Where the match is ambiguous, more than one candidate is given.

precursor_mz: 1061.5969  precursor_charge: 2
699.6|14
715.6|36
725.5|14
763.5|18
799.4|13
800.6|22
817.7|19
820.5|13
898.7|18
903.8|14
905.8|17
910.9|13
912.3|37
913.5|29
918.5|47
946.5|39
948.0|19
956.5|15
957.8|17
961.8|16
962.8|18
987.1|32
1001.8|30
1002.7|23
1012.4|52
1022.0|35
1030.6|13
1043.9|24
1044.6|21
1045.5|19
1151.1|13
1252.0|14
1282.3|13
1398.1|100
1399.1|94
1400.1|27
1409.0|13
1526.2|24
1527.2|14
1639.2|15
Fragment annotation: 715.6 [y7], 1398.1 [y14], 699.6 [y14++], 1526.2 [y15], 1639.2 [y16], 948.0 [y19++], 725.5 [b7], 1399.1 [y14 isotope], 1527.2 [y15 isotope]
What it could be:
* EVVGVIQPGSSIQLPLASTAR (0.90)
PTMs: none; Molecular formula: C93H160N26O30; Matched intensity: 32%; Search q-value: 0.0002; Precursor neutral mass: 2121.179 Da

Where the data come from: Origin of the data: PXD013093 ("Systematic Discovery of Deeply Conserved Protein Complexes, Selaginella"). Sampled organism(s): Selaginella moellendorffii. Sample conditions: run type: fraction series; material: green tissue; extract: native protein extract, size exclusion chromatography; fraction: SEC fraction 03. Peptides were generated by digestion with trypsin. Instrument used: Orbitrap Fusion Lumos. Expect fragment mass errors of up to 0.5 m/z.